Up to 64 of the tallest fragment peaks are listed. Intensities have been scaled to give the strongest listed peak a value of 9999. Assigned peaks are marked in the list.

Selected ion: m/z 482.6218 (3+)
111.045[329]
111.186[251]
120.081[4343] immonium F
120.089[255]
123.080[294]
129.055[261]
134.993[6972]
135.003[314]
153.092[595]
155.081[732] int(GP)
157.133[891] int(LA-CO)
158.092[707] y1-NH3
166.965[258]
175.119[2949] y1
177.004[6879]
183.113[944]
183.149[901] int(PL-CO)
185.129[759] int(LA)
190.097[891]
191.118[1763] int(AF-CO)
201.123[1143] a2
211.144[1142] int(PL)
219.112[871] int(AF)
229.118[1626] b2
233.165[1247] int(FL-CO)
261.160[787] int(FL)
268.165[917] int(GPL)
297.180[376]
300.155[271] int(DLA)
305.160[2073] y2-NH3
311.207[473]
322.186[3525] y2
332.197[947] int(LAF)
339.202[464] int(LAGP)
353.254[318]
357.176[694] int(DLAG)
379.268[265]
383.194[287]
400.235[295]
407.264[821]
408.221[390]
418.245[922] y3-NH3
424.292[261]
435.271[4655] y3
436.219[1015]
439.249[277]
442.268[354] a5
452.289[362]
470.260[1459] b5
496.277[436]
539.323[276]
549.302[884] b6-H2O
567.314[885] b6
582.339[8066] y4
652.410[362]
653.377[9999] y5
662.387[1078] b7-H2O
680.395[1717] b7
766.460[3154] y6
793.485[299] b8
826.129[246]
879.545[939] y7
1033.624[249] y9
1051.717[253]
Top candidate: LDLAGPLLAFLFR 99%
Molecular formula: C71H112N16O16; Intensity explained: 72%; Backbone bonds with an ion: 10 of 12; Organism: Homo sapiens; Order taken from the database: L1-D2, L3-A4

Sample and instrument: Species sampled: Homo sapiens. The proteins were cleaved with trypsin. The data were collected using HCD fragmentation.